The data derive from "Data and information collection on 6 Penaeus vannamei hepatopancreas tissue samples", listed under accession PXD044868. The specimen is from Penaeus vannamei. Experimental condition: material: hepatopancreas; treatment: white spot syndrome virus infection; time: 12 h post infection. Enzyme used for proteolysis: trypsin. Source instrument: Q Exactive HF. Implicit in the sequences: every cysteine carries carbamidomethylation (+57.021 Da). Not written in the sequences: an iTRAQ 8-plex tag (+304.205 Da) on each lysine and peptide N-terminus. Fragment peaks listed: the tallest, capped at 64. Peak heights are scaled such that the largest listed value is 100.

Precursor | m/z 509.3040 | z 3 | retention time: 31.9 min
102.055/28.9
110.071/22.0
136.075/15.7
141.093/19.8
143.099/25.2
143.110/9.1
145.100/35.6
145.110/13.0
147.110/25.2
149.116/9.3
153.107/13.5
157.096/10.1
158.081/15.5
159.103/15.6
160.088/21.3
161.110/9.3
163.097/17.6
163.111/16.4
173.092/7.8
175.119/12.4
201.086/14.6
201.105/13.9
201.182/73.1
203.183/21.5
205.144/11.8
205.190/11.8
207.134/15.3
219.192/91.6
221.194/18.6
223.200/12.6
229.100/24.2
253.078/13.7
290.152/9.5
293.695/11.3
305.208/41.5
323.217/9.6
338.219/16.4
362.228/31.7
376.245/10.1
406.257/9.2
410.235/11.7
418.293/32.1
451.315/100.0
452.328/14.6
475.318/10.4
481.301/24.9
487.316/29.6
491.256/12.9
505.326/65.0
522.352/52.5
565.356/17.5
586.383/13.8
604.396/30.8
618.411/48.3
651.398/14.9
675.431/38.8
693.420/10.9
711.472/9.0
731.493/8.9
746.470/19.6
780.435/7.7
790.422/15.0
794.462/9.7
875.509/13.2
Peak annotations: 102.055 imm. E, 305.208 cleaved tag, 418.293 b1+, 451.315 y1+, 487.316 b2-H2O+, 505.326 b2+, 522.352 y2+, 586.383 b3-H2O+, 604.396 b3+, 651.398 y3+, 675.431 b4+, 746.470 b5+, 780.435 y4+, 875.509 b6+
ID: ISVAAEEAK
Confidence: 99%
Runners-up: none close
Modified residues: only the fixed ones
Share of listed intensity explained: 34%
Bond coverage: 8 of 8
Observed mass: 1524.890 Da